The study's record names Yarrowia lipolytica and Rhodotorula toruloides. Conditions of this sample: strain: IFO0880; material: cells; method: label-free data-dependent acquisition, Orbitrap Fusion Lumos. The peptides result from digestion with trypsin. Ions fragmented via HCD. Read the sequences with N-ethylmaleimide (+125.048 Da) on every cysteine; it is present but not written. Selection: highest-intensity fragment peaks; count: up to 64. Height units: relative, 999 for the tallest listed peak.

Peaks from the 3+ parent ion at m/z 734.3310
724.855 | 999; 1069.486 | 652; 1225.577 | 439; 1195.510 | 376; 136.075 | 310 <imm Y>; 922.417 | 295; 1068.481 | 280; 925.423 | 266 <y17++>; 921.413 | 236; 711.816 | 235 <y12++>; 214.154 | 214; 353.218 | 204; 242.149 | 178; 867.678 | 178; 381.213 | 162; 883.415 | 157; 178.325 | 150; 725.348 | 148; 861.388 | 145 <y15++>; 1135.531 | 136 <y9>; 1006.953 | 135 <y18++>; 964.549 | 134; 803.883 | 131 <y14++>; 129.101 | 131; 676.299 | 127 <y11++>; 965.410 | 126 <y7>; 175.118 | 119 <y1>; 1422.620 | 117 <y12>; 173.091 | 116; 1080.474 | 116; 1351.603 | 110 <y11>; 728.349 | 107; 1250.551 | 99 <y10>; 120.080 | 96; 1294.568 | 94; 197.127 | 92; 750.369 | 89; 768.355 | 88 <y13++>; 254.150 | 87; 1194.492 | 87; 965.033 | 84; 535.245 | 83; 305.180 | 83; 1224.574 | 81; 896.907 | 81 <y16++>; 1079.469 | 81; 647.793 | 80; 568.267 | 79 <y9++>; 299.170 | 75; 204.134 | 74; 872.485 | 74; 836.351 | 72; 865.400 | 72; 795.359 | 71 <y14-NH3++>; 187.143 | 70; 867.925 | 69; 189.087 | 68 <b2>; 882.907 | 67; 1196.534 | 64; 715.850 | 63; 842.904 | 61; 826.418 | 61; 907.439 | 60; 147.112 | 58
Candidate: STYGADALATDGLETMHYER
Confidence: very strong, 99%
PTMs: none; Formula: C93H141N25O35S; Mass error: -1.4 ppm; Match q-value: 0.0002; Measured neutral mass: 2199.971 Da; Order taken from the database: S1-T2, G12-L13, E14-E19